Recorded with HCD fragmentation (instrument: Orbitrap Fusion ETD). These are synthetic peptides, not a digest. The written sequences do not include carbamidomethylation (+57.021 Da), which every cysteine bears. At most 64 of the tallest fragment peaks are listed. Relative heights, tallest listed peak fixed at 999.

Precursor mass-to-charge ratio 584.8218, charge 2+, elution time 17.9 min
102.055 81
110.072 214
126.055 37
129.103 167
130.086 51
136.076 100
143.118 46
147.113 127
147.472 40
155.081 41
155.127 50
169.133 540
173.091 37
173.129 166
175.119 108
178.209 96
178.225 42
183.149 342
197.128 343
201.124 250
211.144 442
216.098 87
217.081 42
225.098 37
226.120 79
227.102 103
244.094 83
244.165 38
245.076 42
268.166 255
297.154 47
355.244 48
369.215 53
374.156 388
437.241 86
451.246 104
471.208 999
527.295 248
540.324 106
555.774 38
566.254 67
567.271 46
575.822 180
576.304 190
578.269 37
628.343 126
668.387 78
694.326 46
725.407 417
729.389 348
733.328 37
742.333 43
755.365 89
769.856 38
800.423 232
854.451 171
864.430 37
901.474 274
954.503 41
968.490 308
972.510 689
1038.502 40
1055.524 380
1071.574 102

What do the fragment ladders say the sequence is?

The uncharged mass of the precursor at m/z 584.8218 (2+) is 1167.629 Da.

We read the y series from the C-terminus, starting from water plus a proton (19.018):
y1 175.119: +156.101 = R
y? 527.295: +352.176 = an open gap
y? 628.343: +101.048 = T
y? 729.389: +101.046 = T
y? 800.423: +71.034 = A
y? 901.474: +101.051 = T
y? 972.510: +71.036 = A
y? 1071.574: +99.064 = V
What remains between the final y ion and the whole peptide (MH+)? 97.06 = P

b series, N-terminal end first, starting from the mass of a proton (1.007):
b2 197.128: +196.121 = a gap that could be P + V
b3 268.166: +71.038 = A
b4 369.215: +101.049 = T

That gives PVATATT(352.176 Da)R; these steps do not settle the rest.

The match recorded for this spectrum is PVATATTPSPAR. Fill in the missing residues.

352.176 Da is PSPA, whose residues add up to 352.175.
Whole peptide: calculated 1167.625 Da, measured 1167.629.

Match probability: 99%
Assigned peaks: {"y1": 175.119, "y5": 527.295, "y6": 628.343, "y7": 729.389, "y8": 800.423, "y9": 901.474, "y9^2+": 451.246, "y10": 972.510, "y11": 1071.574, "b2": 197.128, "b3": 268.166, "b4": 369.215, "y10-H2O": 954.503, "a2": 169.133, "p-H2O^2+": 575.822, "p-NH3^2+": 576.304}